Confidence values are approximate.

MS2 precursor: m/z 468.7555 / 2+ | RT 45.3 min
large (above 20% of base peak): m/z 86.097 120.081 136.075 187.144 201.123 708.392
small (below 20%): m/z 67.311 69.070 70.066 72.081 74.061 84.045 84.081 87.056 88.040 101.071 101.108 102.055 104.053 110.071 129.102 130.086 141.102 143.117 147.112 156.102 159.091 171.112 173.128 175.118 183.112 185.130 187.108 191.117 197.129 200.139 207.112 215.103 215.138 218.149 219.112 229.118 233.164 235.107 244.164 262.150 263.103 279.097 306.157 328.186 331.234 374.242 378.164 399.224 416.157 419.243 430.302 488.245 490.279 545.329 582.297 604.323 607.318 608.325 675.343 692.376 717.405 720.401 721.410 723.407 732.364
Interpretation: DLYDVLAK
Confidence in the match: 99%
Molecular formula: C43H69N9O14
Share of listed intensity explained: 57%
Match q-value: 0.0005
Taxon: Homo sapiens
Neutral mass: 935.496 Da
Stretches of unproven order: D1-L2
What each peak is: 72.081 -> imm V | 84.081 -> imm K-NH3 | 86.097 -> imm L/I | 88.040 -> a(1) | 101.108 -> imm K | 129.102 -> y(1)-H2O | 130.086 -> y(1)-NH3 | 136.075 -> imm Y | 147.112 -> y(1) | 185.130 -> internal LA | 187.108 -> internal DV-CO | 200.139 -> y(2)-H2O | 201.123 -> a(2) | 215.103 -> internal DV | 218.149 -> y(2) | 229.118 -> b(2) | 279.097 -> internal YD | 328.186 -> internal DVL | 331.234 -> y(3) | 378.164 -> internal YDV | 399.224 -> internal DVLA | 430.302 -> y(4) | 545.329 -> y(5) | 708.392 -> y(6)

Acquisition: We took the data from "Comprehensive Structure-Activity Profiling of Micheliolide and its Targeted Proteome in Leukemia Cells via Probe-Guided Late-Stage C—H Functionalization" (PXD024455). The sample material stems from Homo sapiens. Sample details: strain: M9-ENL1; material: cell lysate; extract: neutravidin pull-down with biotinylated micheliolide probe. Proteins were digested with trypsin. MS instrument: Q Exactive Plus | fragmentation: HCD.